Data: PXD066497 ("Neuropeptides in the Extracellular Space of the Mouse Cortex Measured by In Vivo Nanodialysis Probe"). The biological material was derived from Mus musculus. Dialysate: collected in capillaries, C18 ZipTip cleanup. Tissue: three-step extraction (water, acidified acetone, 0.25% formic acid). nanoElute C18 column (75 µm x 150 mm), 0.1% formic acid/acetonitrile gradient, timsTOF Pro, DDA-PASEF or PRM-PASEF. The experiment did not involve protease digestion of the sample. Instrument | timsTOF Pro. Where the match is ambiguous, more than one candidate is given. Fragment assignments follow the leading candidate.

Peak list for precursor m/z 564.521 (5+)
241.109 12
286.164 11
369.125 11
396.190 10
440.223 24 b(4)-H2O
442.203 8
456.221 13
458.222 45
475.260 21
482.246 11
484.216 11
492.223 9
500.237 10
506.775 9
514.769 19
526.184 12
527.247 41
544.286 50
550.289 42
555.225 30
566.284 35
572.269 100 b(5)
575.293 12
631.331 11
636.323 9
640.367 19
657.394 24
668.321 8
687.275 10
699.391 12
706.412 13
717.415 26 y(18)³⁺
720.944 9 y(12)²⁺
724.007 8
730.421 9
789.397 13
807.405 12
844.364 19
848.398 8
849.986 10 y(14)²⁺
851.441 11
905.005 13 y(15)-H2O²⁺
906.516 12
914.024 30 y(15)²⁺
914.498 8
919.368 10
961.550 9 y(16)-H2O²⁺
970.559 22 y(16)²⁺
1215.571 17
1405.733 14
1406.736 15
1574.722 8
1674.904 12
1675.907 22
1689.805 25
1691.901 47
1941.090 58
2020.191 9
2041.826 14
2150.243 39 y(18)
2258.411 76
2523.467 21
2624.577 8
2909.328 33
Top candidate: REATNPPIIQEEKPKKKKKAQEDL
Reliability: probable, 90%
Runners-up: -
Chemical formula: C123H212N36O39 | Cleavages seen: 6 of 23 | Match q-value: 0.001 | Order taken from the database: R1-N5, P7-I8, K13-L24